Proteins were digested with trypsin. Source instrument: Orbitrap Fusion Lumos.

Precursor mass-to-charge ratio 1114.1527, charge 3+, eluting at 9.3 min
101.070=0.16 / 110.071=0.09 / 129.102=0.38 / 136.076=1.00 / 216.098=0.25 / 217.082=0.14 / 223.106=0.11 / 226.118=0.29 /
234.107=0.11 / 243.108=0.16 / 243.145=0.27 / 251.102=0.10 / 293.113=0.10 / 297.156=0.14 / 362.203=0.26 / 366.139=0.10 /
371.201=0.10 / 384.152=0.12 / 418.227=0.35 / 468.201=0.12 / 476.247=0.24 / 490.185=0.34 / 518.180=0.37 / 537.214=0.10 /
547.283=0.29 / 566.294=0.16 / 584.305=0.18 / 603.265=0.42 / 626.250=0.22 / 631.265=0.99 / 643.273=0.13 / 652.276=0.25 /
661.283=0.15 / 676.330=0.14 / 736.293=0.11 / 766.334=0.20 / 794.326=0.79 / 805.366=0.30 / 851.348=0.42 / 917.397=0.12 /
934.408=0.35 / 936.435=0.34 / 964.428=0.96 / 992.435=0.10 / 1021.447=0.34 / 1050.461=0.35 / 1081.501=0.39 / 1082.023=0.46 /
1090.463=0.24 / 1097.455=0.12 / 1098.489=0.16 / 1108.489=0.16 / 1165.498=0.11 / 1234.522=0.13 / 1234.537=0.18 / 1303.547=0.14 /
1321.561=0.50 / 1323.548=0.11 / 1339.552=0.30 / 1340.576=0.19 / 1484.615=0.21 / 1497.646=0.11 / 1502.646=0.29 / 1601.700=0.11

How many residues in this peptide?
Its length is 31 residues.

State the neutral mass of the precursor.
3339.436 Da = 3 × (m/z − 1.00728).

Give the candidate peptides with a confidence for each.
YC[Carbamidomethyl]GHLYGLGSGSSYVQNGTGNAYEEEANKQS
Confidence in the match: 0.99
Also possible: none

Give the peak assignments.
234.107: y2 | 362.203: y3 | 476.247: y4 | 547.283: y5 | 676.330: y6 | 805.366: y7 | 934.408: y8 | 1097.455: y9 | 1497.646: y14 | 518.180: b4 | 631.265: b5 | 794.326: b6 | 851.348: b7 | 964.428: b8 | 1021.447: b9 | 1108.489: b10 | 1165.498: b11 | 1339.552: b13 | 1502.646: b14 | 1601.700: b15 | 216.098: y2-H2O | 217.082: y2-NH3 | 917.397: y8-NH3 | 1090.463: b10-H2O | 1234.537: b12-H2O | 1321.561: b13-H2O | 661.283: b13-H2O++ | 1484.615: b14-H2O | 992.435: b19-H2O++ | 490.185: a4 | 603.265: a5 | 766.334: a6 | 936.435: a8 | 223.106: internal SY-CO | 243.108: internal QN | 243.145: internal NK | 251.102: internal SY | 293.113: internal YE | 371.201: internal NKQ | 468.201: internal C[Carbamidomethyl]GHL | 101.070: immonium Q | 110.071: immonium H | 136.076: immonium Y

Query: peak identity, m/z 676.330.
The peak at m/z 676.330 is assigned to y6, which represents the last 6 residues (EANKQS), charge 1+.